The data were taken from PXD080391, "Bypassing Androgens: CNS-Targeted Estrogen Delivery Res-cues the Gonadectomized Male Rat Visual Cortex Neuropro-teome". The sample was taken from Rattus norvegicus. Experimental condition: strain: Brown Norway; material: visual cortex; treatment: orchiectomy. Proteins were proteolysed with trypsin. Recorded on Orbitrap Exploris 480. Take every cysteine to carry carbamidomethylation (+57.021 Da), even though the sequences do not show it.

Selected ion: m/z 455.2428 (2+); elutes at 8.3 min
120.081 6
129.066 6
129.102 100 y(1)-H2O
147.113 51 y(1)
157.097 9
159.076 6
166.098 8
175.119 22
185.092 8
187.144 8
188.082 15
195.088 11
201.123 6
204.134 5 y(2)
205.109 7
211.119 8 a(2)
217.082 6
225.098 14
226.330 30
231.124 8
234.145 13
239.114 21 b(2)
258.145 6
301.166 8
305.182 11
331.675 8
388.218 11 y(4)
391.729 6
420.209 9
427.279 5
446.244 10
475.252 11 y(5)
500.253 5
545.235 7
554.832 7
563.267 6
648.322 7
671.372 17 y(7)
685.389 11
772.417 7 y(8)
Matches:
1) HTPVSPSGK: 99%
Modifications: none; Chemical formula: C39H64N12O13; Monoisotopic mass: 908.4716 Da; Backbone bonds with an ion: 6 of 8; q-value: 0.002; Observed mass: 908.471 Da; Stretches of unproven order: P3-V4, P6-S7